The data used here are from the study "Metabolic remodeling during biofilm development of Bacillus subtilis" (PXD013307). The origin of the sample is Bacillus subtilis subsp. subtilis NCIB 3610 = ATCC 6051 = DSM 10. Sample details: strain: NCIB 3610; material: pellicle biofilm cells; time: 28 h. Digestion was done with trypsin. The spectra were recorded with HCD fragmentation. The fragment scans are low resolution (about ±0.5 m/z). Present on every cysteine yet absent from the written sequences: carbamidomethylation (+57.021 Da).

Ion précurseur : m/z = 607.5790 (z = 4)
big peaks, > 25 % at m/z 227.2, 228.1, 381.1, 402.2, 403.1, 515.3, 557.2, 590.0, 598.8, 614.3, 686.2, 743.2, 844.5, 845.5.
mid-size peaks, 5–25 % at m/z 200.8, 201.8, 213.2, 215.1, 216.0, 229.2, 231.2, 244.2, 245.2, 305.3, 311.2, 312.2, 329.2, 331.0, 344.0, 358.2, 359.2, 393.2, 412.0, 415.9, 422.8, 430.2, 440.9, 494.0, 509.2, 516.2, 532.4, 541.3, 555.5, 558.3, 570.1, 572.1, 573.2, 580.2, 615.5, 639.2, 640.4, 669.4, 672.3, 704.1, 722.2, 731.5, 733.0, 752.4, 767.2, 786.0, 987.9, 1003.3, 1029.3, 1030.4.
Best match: LITNDEVEDILNTLTEVLPTGK - 90%
Modifications: none
Theoretical neutral mass: 2426.2792 Da
Cleavages seen: 10 of 21
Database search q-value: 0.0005
Order not fixed by the main ion series: T3-D5, V7-D9, I10-L14, T20-K22
Peak labels:
  402.2 y4
  844.5 y8
  686.2 b6
  515.3 y5
  614.3 y6
  227.2 b2
  845.5 y8+i
  743.2 y7
  557.2 b5
  422.8 y8(2+)
  1029.3 b9
  201.8 y4(2+)
  516.2 y5+i
  615.5 y6+i
  305.3 y3